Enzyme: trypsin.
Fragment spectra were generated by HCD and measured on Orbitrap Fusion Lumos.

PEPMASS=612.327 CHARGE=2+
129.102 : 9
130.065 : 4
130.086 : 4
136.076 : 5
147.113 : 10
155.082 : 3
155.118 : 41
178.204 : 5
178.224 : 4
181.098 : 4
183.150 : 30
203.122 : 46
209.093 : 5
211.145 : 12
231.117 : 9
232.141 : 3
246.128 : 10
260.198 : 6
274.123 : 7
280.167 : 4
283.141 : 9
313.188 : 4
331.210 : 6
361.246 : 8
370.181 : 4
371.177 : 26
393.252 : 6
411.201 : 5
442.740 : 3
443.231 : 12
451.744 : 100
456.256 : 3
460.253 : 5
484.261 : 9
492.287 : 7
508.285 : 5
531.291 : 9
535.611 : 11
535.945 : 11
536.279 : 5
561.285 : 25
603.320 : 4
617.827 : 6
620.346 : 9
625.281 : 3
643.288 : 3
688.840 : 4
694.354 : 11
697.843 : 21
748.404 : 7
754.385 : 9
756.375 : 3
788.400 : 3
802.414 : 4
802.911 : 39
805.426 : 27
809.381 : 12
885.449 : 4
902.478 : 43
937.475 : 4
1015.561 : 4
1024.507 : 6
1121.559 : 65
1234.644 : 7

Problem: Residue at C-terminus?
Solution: Lysine, i.e. K.

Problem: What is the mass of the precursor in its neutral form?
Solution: With 1.00728 as the proton mass, (m/z − 1.00728) × 2 = 1222.639 Da.

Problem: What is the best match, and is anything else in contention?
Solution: (pyro)-QPLPGQQMTLK
Match confidence: very strong, 99%
Other possibilities: none

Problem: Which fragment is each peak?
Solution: 451.74 is y8^2+; 902.48 is y8; 805.43 is y7; 443.23 is y8-17^2+; 147.11 is y1; 129.10 is y1-18; 283.14 is internal PGQ; 620.35 is y5; 361.25 is y3; 748.40 is y6; 492.29 is y4; 260.20 is y2; 411.20 is internal PGQQ; 209.09 is b2; 508.29 is y9^2+; 603.32 is precursor-18^2+; 1015.56 is y9; 130.09 is y1-17; 181.10 is a2; 885.45 is y8-17; 643.29 is internal PGQQMT; 788.40 is y7-17; 442.74 is y8-18^2+
Likely interfering peptide: VMPIC(cam)LPSKDYAEVGR (3+), giving 231.12 is b2; 232.14 is y2; 331.21 is y3; 460.25 is y4; 531.29 is y5; 694.35 is y6; 809.38 is y7; 937.48 is y8; 1024.51 is y9; 1121.56 is y10; 1234.64 is y11